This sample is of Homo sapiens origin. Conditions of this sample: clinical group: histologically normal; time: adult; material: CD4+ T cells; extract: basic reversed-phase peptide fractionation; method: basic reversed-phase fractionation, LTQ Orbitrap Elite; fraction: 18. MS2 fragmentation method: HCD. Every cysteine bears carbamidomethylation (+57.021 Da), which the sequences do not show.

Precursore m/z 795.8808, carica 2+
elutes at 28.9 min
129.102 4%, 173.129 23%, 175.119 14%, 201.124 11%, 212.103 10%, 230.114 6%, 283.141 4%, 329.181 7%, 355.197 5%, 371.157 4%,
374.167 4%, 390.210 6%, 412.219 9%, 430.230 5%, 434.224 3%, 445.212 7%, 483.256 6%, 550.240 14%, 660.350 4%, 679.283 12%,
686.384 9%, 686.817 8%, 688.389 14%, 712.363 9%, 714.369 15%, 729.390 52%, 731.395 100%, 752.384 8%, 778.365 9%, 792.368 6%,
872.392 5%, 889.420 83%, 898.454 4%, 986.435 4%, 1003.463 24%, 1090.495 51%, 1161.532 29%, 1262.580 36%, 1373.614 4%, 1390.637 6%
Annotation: y1+ (175.119); y3+ (390.210); y4+ (550.240); y5+ (679.283); y6+ (792.368); y7+ (889.420); y7++ (445.212); y8+ (1003.463); y9+ (1090.495); y10+ (1161.532); y11+ (1262.580); y12+ (1390.637); b2+ (201.124); b3+ (329.181); b4+ (430.230); y7-NH3+ (872.392); y8-NH3+ (986.435); y12-NH3+ (1373.614); y12-H2O++ (686.817); b4-H2O+ (412.219); b5-H2O+ (483.256); a2+ (173.129); NP internal (212.103); QT internal (230.114); TASN internal (374.167)
Peptide candidates:
1. SLQTASNPIECSQR (high, 99%)
PTMs: only the fixed ones
Elemental formula: C63H107N21O25S
Error: +0.2 ppm
Explained intensity: 62%